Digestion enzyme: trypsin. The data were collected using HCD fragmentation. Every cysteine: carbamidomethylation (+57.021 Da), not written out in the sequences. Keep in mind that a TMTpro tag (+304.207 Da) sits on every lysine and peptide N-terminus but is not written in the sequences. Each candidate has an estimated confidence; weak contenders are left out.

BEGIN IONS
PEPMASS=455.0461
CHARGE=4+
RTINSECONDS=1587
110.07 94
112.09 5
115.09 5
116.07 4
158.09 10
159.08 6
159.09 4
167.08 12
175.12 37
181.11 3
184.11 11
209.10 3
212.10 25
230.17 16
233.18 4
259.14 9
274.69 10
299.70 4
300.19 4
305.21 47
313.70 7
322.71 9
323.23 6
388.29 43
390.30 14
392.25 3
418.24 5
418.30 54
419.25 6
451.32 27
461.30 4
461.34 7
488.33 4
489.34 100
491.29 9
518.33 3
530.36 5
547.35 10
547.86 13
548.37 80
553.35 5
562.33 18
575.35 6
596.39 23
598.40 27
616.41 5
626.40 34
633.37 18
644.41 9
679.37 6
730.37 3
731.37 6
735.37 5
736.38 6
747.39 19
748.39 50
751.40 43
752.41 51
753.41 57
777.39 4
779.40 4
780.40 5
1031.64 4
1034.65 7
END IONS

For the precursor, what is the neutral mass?
Neutral mass: 1816.155 Da; formula: (m/z − 1.00728) × 4.

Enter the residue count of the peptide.
The peptide has 8 residues.

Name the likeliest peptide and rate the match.
LAHPNKPK, probability 99%

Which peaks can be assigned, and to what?
Imm-H 110.07
internal AH-CO 181.11
internal PN-CO 184.11
internal AH 209.10
internal PN 212.10
y2²⁺ 274.69
whole tag 305.21
b3²⁺ 313.70
a1 390.30
b1 418.30
b5²⁺ 419.25
y1 451.32
a2 461.34
b2 489.34
y2-H2O 530.36
internal NK 547.35
y4²⁺ 547.86
y2 548.37
y5²⁺ 596.39
a3 598.40
b3 626.40
internal PNK 644.41

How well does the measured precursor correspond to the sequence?
Calc. m/z 455.0449, error +2.6 ppm.